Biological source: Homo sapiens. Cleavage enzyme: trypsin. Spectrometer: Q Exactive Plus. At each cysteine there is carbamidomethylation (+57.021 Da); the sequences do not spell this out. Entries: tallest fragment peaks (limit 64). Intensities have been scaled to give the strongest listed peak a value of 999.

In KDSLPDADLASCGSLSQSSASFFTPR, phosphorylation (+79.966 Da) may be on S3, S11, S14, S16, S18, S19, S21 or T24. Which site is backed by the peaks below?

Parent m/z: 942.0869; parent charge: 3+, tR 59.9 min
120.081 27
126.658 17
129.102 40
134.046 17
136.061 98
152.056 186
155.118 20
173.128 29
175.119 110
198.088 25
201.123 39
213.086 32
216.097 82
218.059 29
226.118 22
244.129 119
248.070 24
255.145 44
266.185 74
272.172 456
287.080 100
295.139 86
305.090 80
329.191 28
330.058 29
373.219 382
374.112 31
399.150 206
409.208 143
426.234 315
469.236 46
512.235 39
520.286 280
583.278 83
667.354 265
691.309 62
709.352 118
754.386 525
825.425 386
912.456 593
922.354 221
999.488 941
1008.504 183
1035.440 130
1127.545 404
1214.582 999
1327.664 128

The modification is assigned to S3: KDS[Phospho]LPDADLASCGSLSQSSASFFTPR. ion(s): b8 at 922.354 and b9 at 1035.440 | fits: S3 | does not fit: S11. Placement on S3 fits b8 at 922.354 and b9 at 1035.440; placement on S14 does not. S3 accounts for b8 at 922.354, b9 at 1035.440 and y11 at 1214.582, which S16 cannot do.

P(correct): 99%
Assignments: immonium F (120.081), int(SL-CO) (173.128), y1 (175.119), int(SQ-H2O) (198.088), int(SL) (201.123), int(PD) (213.086), int(SQ) (216.097), int(CG) (218.059), b2-H2O (226.118), b2 (244.129), int(SC) (248.070), y2-NH3 (255.145), y2 (272.172), int(SCG-H2O) (287.080), int(SCG) (305.090), y3 (373.219), int(PDAD) (399.150), b4-H3PO4 (426.234), b9-H3PO4++ (469.236), int(PDADL) (512.235), y4 (520.286), y5 (667.354), b7-H3PO4 (709.352), y6 (754.386), y7 (825.425), y8 (912.456), b8 (922.354), y9 (999.488), b10-H3PO4 (1008.504), b9 (1035.440), y10 (1127.545), y11 (1214.582), y12 (1327.664)